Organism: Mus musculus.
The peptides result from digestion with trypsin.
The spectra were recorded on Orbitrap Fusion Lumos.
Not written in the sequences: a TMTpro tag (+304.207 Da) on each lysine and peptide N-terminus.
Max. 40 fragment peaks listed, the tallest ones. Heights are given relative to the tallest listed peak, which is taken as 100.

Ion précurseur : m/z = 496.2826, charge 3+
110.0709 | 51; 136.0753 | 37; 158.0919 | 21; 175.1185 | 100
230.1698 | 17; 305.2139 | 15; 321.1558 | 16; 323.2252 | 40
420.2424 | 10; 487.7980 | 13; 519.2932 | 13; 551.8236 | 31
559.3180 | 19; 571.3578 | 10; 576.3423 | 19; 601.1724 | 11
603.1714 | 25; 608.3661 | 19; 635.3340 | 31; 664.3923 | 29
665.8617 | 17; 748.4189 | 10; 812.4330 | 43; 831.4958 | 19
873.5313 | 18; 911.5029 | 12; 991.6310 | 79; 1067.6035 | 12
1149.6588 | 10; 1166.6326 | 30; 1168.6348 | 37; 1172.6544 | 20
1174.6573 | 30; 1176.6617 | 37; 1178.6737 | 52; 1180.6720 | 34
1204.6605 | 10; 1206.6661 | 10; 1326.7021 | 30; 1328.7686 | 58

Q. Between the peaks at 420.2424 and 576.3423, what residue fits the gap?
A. The gap comes to 156.0999. The residue that fits is arginine (R), residue mass 156.1011.

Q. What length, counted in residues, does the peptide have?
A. Peptide length = 9 residues.

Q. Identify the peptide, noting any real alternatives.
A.
* DRVPTYLYR [99%]

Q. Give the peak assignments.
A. 136.0753 immonium Y; 158.0919 y1-NH3; 175.1185 y1; 305.2139 tag ion; 321.1558 y2-NH3; 420.2424 b1; 559.3180 b2-NH3; 576.3423 b2; 812.4330 y6; 911.5029 y7; 1067.6035 y8; 1149.6588 b7

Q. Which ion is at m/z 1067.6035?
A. The ion y8 accounts for m/z 1067.6035: the last 8 residues (RVPTYLYR), charge 1+.

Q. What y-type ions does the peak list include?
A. y1, y6, y7 and y8.

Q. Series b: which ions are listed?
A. b1, b2 and b7.

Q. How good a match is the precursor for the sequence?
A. A theoretical m/z of 496.2828 puts the error at -0.3 ppm.